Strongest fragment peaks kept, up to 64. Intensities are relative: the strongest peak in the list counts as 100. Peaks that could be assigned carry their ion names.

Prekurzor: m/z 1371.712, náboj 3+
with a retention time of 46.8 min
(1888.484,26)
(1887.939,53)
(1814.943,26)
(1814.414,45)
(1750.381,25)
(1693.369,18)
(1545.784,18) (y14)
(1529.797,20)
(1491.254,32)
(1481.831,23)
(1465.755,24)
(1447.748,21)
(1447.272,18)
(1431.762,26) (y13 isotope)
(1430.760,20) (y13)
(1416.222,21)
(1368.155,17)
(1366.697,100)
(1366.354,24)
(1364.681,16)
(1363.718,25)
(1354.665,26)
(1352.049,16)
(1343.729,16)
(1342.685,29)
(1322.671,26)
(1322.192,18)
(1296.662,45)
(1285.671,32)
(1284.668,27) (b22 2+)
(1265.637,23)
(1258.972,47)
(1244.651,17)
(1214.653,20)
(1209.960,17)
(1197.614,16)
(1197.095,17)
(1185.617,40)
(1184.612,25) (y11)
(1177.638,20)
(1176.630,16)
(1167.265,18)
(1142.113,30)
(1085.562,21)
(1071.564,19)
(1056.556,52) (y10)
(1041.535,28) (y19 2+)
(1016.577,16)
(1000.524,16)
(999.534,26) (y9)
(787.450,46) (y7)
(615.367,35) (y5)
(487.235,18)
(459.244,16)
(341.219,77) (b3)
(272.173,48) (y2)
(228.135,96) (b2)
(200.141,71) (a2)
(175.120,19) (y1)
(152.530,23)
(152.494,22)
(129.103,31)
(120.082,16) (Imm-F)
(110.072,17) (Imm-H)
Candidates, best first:
#1 NLIFGANYLQSHILHFYHLSAQDFVQGPDTAPFVPR, probability 0.90
Mods: none
Chemical formula: C193H278N50O51
Theoretical neutral mass: 4112.0697 Da
Intensity explained: 35%
Bond coverage: 12 of 35
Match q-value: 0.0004
Protein match: Periplasmic [NiFe] hydrogenase large subunit (hysA, Q72AS3)
Location: 107-142
Taxon: Nitratidesulfovibrio vulgaris
Order not shown by the fragments: N1-L2, F4-Y17, H18-Q22, F24-V25, P28-D29, T30-A31, P32-V34

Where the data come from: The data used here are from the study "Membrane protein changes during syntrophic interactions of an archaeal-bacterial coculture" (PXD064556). Species in the dataset: Nitratidesulfovibrio vulgaris str. Hildenborough and Methanococcus maripaludis S2. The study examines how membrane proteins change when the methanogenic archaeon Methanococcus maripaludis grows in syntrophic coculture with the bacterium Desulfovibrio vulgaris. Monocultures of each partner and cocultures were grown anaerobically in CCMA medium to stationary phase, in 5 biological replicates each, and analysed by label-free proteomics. Recorded for this sample: material: whole cells; medium: CCMA medium, anaerobic, 37 °C; time: stationary phase. Digested with trypsin. Fragmentation was carried out by HCD, with Orbitrap Exploris 480 as the instrument.